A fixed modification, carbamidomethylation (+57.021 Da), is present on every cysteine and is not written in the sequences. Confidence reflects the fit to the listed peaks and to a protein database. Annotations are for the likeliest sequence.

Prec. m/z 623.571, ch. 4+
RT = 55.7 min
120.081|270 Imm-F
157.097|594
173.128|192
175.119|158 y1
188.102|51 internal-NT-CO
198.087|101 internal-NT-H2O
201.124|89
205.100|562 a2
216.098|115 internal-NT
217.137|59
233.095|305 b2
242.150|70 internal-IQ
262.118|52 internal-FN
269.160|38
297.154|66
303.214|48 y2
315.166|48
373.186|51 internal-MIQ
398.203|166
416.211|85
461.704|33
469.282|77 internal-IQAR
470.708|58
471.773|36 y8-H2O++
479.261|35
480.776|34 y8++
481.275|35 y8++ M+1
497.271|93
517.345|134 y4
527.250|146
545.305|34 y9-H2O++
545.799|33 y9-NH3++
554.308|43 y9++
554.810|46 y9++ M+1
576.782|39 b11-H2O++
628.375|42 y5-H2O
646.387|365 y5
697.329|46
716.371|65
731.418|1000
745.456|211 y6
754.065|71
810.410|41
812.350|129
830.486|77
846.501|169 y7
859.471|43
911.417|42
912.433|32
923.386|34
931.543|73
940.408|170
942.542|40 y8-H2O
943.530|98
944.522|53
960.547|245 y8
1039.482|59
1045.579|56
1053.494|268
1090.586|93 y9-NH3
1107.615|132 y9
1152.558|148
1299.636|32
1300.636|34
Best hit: TMIQARPEDAGDVFNTVETIKR [90%]
Modifications: none
Chemical formula: C106H175N31O36S
Matched intensity: 46%
Backbone bonds with an ion: 9 of 21
Observed mass: 2490.255 Da
Order not shown by the fragments: T1-M2, I3-V13, T19-I20
Probable co-eluting peptide: SLNTVPFQIAR [z=2] - b2 201.124, b3 315.166, b4 416.211, y6 731.418, y7 830.486, y8 931.543, y9 1045.579

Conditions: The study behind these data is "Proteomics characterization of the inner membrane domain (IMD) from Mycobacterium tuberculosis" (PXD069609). Origin (species): Mycobacterium tuberculosis TBR27. Experimental condition: material: inner membrane domain fraction; medium: Middlebrook 7H9 with OADC. Protein digestion was performed with trypsin. Instrument used: Q Exactive.